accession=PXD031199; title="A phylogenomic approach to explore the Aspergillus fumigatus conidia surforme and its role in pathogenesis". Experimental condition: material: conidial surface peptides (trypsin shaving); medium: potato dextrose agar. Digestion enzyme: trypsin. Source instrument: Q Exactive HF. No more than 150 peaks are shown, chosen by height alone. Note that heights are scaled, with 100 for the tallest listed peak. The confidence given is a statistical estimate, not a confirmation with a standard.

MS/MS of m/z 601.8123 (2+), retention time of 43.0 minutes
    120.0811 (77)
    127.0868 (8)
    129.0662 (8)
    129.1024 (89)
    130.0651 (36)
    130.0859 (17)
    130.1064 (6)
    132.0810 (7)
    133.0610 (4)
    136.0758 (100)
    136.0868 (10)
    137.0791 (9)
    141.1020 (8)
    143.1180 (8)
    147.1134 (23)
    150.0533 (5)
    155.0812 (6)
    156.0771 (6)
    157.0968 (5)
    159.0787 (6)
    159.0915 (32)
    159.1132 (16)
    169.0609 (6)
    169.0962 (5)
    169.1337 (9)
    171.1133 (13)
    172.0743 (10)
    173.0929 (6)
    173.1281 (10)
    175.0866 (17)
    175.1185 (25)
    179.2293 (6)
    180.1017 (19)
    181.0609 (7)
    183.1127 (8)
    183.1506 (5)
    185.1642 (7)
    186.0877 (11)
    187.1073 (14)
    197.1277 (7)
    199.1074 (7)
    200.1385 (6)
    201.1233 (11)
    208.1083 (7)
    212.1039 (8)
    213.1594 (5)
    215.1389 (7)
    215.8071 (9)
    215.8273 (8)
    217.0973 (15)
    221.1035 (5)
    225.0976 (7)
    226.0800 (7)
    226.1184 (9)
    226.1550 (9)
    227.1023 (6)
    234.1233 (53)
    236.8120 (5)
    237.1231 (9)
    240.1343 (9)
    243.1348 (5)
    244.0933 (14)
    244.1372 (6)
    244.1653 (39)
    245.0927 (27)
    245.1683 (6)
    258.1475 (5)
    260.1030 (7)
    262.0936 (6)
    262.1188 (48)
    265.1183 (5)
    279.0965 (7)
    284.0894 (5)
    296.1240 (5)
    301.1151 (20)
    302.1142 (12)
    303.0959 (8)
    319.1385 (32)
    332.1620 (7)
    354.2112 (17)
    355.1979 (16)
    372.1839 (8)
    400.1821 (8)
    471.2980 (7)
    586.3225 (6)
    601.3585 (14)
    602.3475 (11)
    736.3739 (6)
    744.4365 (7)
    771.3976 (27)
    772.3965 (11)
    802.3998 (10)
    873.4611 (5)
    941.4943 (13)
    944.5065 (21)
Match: NFGIGQDVQPK
Est. probability: 0.99
Chemical formula: C53H83N15O17
Calculated monoisotopic mass: 1201.6091 Da
Error: +0.8 ppm
Backbone bonds with an ion: 7 of 10
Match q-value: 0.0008
Order taken from the database: N1-F2, G5-Q6, V8-Q9
Assigned peaks:
147.1134,y(1)
244.1653,y(2)
471.2980,y(4)
586.3225,y(5)
771.3976,y(7)
941.4943,y(9)
262.1188,b(2)
319.1385,b(3)
129.1024,y(1)-H2O
130.0859,y(1)-NH3
226.1550,y(2)-H2O
354.2112,y(3)-H2O
355.1979,y(3)-NH3
245.0927,b(2)-NH3
302.1142,b(3)-NH3
234.1233,a(2)
301.1151,internal GQD
400.1821,internal GQDV
120.0811,imm(F)
130.1064,y(1)-H2O isotope
245.1683,y(2) isotope
772.3965,y(7) isotope